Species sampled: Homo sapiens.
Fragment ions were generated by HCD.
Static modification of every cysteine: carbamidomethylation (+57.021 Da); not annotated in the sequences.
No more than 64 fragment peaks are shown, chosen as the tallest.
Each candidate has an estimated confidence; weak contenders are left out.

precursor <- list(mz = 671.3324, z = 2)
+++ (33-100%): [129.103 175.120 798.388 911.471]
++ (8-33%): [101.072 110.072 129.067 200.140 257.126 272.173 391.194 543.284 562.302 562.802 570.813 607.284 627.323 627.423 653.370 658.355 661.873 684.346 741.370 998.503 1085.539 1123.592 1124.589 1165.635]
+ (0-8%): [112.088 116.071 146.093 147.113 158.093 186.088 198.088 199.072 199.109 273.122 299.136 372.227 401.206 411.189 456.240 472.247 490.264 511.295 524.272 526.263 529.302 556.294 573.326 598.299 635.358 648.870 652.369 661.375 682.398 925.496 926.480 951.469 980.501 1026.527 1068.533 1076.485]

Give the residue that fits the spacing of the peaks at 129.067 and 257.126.
A gap of 128.059 fits glutamine (Q), residue mass 128.059.

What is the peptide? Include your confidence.
AGQSSLGGGHVSER
Estimated probability: 99%

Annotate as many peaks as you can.
101.072 -> a2, 110.072 -> immonium H, 112.088 -> immonium R-NH3, 129.067 -> b2, 158.093 -> y1-NH3, 175.120 -> y1, 186.088 -> internal GQ, 257.126 -> b3, 273.122 -> internal GQS, 391.194 -> y3, 456.240 -> y9²⁺, 490.264 -> y4, 526.263 -> b6-H2O, 598.299 -> y12-H2O²⁺, 627.323 -> y5, 684.346 -> y6, 741.370 -> y7, 798.388 -> y8, 911.471 -> y9, 951.469 -> b11, 980.501 -> y10-H2O, 998.503 -> y10, 1085.539 -> y11

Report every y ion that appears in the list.
y1, y3, y4, y5, y6, y7, y8, y9, y10 and y11.

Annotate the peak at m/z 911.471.
The peak at m/z 911.471 is assigned to y9, which represents the last 9 residues (LGGGHVSER), charge 1+.